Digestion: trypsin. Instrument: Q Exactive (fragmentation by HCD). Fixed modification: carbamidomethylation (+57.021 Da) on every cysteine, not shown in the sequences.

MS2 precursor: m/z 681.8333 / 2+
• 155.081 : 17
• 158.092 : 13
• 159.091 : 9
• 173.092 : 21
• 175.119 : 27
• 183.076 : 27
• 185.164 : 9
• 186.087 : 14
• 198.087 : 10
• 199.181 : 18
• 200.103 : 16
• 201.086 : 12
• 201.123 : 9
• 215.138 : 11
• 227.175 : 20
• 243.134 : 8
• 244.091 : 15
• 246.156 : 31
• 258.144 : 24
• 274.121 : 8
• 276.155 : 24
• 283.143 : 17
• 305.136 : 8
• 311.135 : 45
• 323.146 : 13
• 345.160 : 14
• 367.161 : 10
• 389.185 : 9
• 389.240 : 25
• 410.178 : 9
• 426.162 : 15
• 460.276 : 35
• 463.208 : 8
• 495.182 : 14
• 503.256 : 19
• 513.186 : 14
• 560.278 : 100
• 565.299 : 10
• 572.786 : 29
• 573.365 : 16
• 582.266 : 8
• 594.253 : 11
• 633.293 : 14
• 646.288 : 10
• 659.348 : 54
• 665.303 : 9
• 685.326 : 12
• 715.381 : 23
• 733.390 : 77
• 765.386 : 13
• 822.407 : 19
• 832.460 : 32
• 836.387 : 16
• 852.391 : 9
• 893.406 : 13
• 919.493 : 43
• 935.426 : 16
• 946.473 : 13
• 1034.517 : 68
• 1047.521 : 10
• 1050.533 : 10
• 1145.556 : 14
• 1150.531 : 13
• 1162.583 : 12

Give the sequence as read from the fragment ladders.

Precursor m/z 681.8333 at 2+ works out to 1361.652 Da neutral mass.

y fragments, read from the C-terminus, starting with one water and one proton (19.018):
y2 276.155: +257.137 = tentatively E + K, or R + T, order unknown
y3 389.240: +113.085 = L/I
y4 460.276: +71.036 = A
y5 573.365: +113.089 = L/I
y6 733.390: +160.025 = C(+57.02)
y7 832.460: +99.070 = V
y8 919.493: +87.033 = S
y9 1034.517: +115.024 = D
y10 1162.583: +128.066 = Q
Difference between MH+ and the last y ion: 200.08 = tentatively A + E, order unknown

From these steps alone: [200.08 Da]QDSVCLAL[257.137 Da]. L stands for leucine or isoleucine, which have the same mass.

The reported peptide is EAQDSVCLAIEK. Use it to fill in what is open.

200.08 = EA (calculated 200.080)
257.137 = EK (calculated 257.138)
Whole peptide: calculated 1361.650 Da, measured 1361.652.

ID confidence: confident, 99%
Fragment matches: 276.16 (y2 +EK), 389.24 (y3 +I), 460.28 (y4 +A), 573.37 (y5 +L), 733.39 (y6 +C), 832.46 (y7 +V), 919.49 (y8 +S), 1034.52 (y9 +D), 1162.58 (y10 +Q), 201.09 (b2 +EA), 258.14 (y2-H2O), 715.38 (y6-H2O), 1145.56 (y10-NH3), 572.79 (y10-H2O++), 183.08 (b2-H2O), 311.14 (b3-H2O), 426.16 (b4-H2O), 173.09 (a2), 200.10 (int(AQ)), 215.14 (int(IE-CO)), 243.13 (int(IE)), 244.09 (int(QD)), 274.12 (int(CL)), 345.16 (int(CLA))